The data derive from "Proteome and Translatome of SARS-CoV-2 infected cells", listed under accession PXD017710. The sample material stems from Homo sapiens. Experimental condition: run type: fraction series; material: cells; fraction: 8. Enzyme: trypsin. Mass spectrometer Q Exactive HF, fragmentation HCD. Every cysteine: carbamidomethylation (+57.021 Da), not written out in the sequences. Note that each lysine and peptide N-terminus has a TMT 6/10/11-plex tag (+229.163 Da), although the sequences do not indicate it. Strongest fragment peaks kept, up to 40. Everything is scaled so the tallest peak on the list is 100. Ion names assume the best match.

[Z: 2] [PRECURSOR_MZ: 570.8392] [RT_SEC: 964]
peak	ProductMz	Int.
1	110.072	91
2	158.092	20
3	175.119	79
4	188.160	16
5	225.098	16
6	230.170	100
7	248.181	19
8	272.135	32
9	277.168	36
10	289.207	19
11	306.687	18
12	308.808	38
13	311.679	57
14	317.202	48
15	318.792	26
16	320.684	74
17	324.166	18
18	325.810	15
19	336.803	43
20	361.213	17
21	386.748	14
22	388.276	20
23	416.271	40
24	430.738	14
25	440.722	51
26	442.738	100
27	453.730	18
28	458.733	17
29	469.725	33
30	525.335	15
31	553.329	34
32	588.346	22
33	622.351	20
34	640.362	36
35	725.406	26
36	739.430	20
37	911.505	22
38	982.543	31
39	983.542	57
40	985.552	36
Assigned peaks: 230.170: cleaved tag; 110.072: immonium H; 175.119: y1+; 320.684: b4++; 311.679: b4-H2O++; 317.202: b1+; 416.271: b2+; 640.362: b4+; 553.329: b3+; 272.135: y2-NH3+; 725.406: y6+; 588.346: y5+; 739.430: b5+; 388.276: a2+; 622.351: b4-H2O+; 158.092: y1-NH3+; 289.207: a1+; 324.166: internal VHS; 361.213: b5-H2O++; 225.098: internal HS; 525.335: a3+
Possible sequences:
- SVHSVINR (confidence 0.99)
PTMs: only the fixed ones
Elemental formula: C46[13C]4H86N15[15N]O14
Calculated mass: 1139.6614 Da
Mass error: +2.1 ppm
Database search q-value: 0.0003
Protein's organism: Homo sapiens
Order not fixed by the main ion series: I6-N7